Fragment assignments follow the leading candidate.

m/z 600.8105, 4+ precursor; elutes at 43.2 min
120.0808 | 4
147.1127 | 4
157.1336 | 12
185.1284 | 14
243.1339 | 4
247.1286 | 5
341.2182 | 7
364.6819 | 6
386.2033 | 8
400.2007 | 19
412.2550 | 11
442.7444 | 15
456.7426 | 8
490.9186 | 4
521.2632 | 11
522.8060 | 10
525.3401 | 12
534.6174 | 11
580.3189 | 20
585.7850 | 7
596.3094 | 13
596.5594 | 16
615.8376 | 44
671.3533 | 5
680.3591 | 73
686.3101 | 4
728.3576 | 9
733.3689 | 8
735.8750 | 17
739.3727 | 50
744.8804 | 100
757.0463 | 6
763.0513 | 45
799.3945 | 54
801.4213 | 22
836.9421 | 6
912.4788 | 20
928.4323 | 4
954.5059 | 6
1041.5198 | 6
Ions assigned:
m/z 147.1127: y1
m/z 157.1336: a2
m/z 185.1284: b2
m/z 243.1339: int LE
m/z 364.6819: b6++
m/z 400.2007: b7++
m/z 456.7426: b8++
m/z 521.2632: b9++
m/z 522.8060: y9++
m/z 534.6174: y14+++
m/z 580.3189: y10++
m/z 585.7850: b10++
m/z 596.3094: parent-H2O++++
m/z 596.5594: parent-NH3++++
m/z 615.8376: y11++
m/z 671.3533: y12-H2O++
m/z 680.3591: y12++
m/z 728.3576: b6
m/z 735.8750: y13-H2O++
m/z 739.3727: y19+++
m/z 744.8804: y13++
m/z 763.0513: y20+++
m/z 799.3945: b7
m/z 801.4213: y14++
m/z 836.9421: y15++
m/z 912.4788: b8
m/z 1041.5198: b9
Peptide call: LAEREEALEEADELDRLVTAK (very strong)
Formula: C101H170N28O39
Monoisotopic mass: 2399.2180 Da
Mass error: -2.1 ppm
Intensity explained: 87%
Backbone bonds with an ion: 10 of 20
Order taken from the database: E3-E6, E13-A20

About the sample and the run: The technique used to fragment the peptides was HCD. Material: synthetic peptides.